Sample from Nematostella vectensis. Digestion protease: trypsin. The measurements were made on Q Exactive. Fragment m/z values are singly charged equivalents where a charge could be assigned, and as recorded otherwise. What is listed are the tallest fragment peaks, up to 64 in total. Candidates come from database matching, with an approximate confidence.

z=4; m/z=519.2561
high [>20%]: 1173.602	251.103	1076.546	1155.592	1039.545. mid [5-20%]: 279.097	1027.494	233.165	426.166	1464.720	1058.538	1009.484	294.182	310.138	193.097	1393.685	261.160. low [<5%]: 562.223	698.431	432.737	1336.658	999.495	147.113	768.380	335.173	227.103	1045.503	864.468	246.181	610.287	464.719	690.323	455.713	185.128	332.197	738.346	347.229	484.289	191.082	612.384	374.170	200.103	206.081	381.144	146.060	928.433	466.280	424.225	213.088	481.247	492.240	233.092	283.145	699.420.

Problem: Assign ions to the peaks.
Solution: 147.113: y1 | 246.181: y2 | 347.229: y3 | 484.289: y4 | 612.384: y5 | 864.468: y7 | 432.737: y7++ | 1076.546: y9 | 1173.602: y10 | 1336.658: y11 | 1393.685: y12 | 1464.720: y13 | 768.380: y14++ | 279.097: b2 | 426.166: b3 | 610.287: b5 | 738.346: b7 | 466.280: y4-H2O | 424.225: y7-NH3++ | 481.247: y8-H2O++ | 1058.538: y9-H2O | 1155.592: y10-H2O | 251.103: a2 | 185.128: LA internal | 200.103: AAG internal | 213.088: PD internal | 233.165: FL-CO internal | 261.160: FL internal | 310.138: PPD internal | 332.197: FLA internal | 562.223: PPDHD internal | 690.323: PPDHDK internal

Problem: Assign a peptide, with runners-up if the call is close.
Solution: DYFLAAGYPPDHDKHTVK
Estimated probability: 0.99
Lower-ranked matches: none found